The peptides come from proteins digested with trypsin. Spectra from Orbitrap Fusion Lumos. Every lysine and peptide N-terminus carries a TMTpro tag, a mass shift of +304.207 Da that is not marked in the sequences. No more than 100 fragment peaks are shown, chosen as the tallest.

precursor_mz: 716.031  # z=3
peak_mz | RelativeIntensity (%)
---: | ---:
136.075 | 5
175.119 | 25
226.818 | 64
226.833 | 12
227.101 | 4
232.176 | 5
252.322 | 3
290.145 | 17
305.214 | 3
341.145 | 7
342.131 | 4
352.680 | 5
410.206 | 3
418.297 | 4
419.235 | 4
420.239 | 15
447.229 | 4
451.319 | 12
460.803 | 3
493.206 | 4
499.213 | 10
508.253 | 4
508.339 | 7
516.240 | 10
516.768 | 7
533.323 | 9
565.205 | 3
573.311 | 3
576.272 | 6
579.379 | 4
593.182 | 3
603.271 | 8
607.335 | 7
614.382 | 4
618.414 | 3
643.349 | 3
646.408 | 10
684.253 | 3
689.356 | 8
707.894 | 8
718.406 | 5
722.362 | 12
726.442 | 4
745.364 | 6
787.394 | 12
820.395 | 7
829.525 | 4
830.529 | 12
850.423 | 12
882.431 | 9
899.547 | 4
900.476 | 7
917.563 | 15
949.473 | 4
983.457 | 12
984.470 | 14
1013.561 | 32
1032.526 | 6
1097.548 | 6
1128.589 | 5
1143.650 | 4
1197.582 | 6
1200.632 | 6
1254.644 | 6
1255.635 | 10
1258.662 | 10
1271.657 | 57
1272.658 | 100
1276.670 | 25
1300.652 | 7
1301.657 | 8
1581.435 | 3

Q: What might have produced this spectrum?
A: NTSDQVTIYMLEQSGR (99%)

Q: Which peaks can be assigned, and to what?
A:
- 136.075: Y immonium
- 175.119: y1
- 305.214: intact tag
- 447.229: y4
- 576.272: y5
- 607.335: b3
- 689.356: y6
- 722.362: b4
- 820.395: y7
- 850.423: b5
- 983.457: y8
- 1032.526: b7-H2O
- 1197.582: y10
Another precursor seems to contribute: DLLALSPEDR [z=2] - y2 290.145, y4 516.240, b2 533.323, y5 603.271, b3 646.408, y7 787.394, b5 830.529, y8 900.476, b6 917.563, y9 1013.561, b8 1143.650